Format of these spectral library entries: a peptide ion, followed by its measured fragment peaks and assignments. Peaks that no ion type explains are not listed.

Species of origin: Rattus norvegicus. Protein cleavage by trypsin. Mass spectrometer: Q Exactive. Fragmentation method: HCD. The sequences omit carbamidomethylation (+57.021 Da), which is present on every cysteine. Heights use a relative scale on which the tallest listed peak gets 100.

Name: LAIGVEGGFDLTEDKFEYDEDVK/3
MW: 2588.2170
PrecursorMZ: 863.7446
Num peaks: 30
147.113 35 y1
157.097 13 int. GV
157.134 72 a2
171.112 28 int. IG
185.129 100 b2
201.124 14 int. VE-CO
229.118 18 int. VE
242.150 24 int. AIG
246.181 64 y2
270.180 33 int. IGV
286.141 12 int. GVE
298.212 11 b3
341.218 36 int. AIGV
355.233 22 b4
361.208 15 y3
490.250 31 y4
605.279 19 y5
768.333 24 y6
897.388 18 y7
1003.950 42 y17²⁺
1044.448 29 y8
1059.458 19 y18-H2O²⁺
1068.465 52 y18²⁺
1117.992 13 y19²⁺
1146.521 52 y20²⁺
1172.547 23 y9
1287.582 17 y10
1416.622 20 y11
1517.660 32 y12
1630.747 16 y13
Confidence in the match: 99%

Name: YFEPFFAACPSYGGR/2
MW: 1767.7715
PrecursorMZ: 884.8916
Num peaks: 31
175.119 11 y1
217.134 40 int. PF-CO
227.102 4 int. EP
232.141 4 y2
245.128 43 int. PF
277.118 11 int. FE
283.144 99 a2
289.160 9 y3
311.138 46 b2
356.157 3 int. FEP-H2O
374.169 4 int. FEP
392.196 25 int. PFF
440.180 10 b3
452.221 3 y4
463.235 11 int. PFFA
534.268 7 int. PFFAA
539.259 4 y5
619.280 5 y6-NH3
636.310 68 y6
665.306 6 y12²⁺
694.304 5 int. PFFAAC
779.307 3 y7-NH3
796.339 52 y7
831.372 4 b6
867.376 65 y8
938.414 77 y9
1085.481 68 y10
1232.543 18 y11
1329.603 100 y12
1440.631 6 y13-H2O
1458.655 11 y13
Confidence in the match: 99%